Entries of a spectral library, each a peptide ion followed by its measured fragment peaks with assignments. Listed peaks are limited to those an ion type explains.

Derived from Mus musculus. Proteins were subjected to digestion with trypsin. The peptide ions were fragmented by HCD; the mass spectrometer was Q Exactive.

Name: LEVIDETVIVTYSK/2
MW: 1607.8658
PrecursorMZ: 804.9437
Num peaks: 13
129.102 60 y1-H2O
136.076 223 imm Y
147.113 113 y1
215.139 299 a2
229.118 68 int EV
243.134 999 b2
342.201 364 b3
498.256 244 y4
597.324 118 y5
710.405 70 y6
809.478 98 y7
1154.596 611 y10
1267.683 247 y11
Est. probability: 0.99

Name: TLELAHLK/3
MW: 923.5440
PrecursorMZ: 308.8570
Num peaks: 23
74.061 325 y1++
84.045 196 imm E-H2O
84.082 183 imm K-NH3
86.097 999 imm L/I
102.055 45 imm E
110.072 134 imm H
129.103 181 y1-H2O
130.087 121 y1-NH3
147.113 250 y1
187.145 346 a2
197.129 122 b2-H2O
209.104 39 int AH
215.140 240 b2
243.135 141 int LE
251.151 84 int HL
260.197 121 y2
322.188 98 int LAH
346.708 70 y6-H2O++
397.257 37 y3
451.234 25 int ELAH
468.296 73 y4
581.384 26 y5
710.420 25 y6
Est. probability: 0.99

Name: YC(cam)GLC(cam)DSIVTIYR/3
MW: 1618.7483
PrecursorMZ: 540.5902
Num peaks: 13
133.043 86 imm C(cam)
136.076 268 imm Y
175.119 282 y1
187.145 49 int TI-CO
201.124 42 int SI
215.139 54 int TI
321.156 98 y2-NH3
338.182 58 y2
381.122 82 b3
451.267 215 y3
552.314 999 y4
651.383 877 y5
764.471 76 y6
Est. probability: 0.99

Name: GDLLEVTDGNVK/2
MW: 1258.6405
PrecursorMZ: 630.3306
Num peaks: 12
129.103 108 y1-H2O
147.113 126 y1
201.124 84 int VT
246.182 107 y2
286.140 967 b3
399.223 107 b4
417.245 361 y4
528.265 107 b5
633.323 590 y6
732.387 920 y7
861.431 999 y8
974.511 161 y9
Est. probability: 0.99

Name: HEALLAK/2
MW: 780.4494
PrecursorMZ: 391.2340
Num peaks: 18
84.045 180 imm E-H2O
84.082 895 imm K-NH3
86.097 710 imm L/I
102.056 116 imm E
110.072 999 imm H
129.103 855 y1-H2O
130.087 413 y1-NH3
147.113 485 y1
200.140 71 y2-H2O
201.124 94 y2-NH3
218.151 210 y2
239.115 95 a2
249.099 45 b2-H2O
267.111 198 b2
338.146 146 b3
451.232 197 b4
564.315 105 b5
644.400 74 y6
Est. probability: 0.99